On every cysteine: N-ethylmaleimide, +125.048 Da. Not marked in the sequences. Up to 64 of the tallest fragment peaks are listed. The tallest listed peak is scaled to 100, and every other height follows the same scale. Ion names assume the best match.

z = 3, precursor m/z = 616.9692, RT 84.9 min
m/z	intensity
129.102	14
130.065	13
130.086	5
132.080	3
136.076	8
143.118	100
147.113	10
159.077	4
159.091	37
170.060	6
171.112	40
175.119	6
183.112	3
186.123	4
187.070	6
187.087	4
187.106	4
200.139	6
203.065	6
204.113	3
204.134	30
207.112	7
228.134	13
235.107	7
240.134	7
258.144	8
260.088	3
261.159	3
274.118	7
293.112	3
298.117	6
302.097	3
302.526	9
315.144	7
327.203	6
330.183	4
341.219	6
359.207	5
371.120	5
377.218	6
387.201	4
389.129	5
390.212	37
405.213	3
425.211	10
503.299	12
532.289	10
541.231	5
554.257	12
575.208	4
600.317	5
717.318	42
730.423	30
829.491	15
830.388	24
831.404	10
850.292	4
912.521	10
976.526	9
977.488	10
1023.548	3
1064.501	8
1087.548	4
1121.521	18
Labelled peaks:
147.11  y1 +K
204.13  y2 +G
390.21  y3 +W
503.30  y4 +I
730.42  y6 +LN
829.49  y7 +V
976.53  y8 +M(+15.99)
171.11  b2 +GL
258.14  b3 +S
129.10  y1-H2O
130.09  y1-NH3
186.12  y2-H2O
187.11  y2-NH3
600.32  y5-NH3
1087.55  y9-NH3
240.13  b3-H2O
143.12  a2
159.08  int. GE-CO
187.07  int. GE
200.14  int. LN-CO
203.07  int. SD
228.13  int. LN
260.09  int. SDG
302.10  int. DGE
315.14  int. WQ
327.20  int. VLN
341.22  int. LNI
389.13  int. SDGE
159.09  immonium W
Leading candidate: GLSDGEWQM(+15.99)VLNIWGK, 99%
PTMs: oxidation on M9
Elemental formula: C83H125N21O25S
Calculated mass: 1847.8876 Da
Bonds covered: 9 of 15
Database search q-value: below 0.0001
From protein: Myoglobin (Mb, Q9QZ76)
Species: Rattus norvegicus
Order taken from the database: G1-L2, D4-Q8, L11-N12

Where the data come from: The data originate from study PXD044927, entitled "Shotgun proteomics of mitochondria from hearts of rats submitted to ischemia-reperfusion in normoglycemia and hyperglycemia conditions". Biological source: Rattus norvegicus. Digested with trypsin. Measurements were performed with Q Exactive HF as the instrument.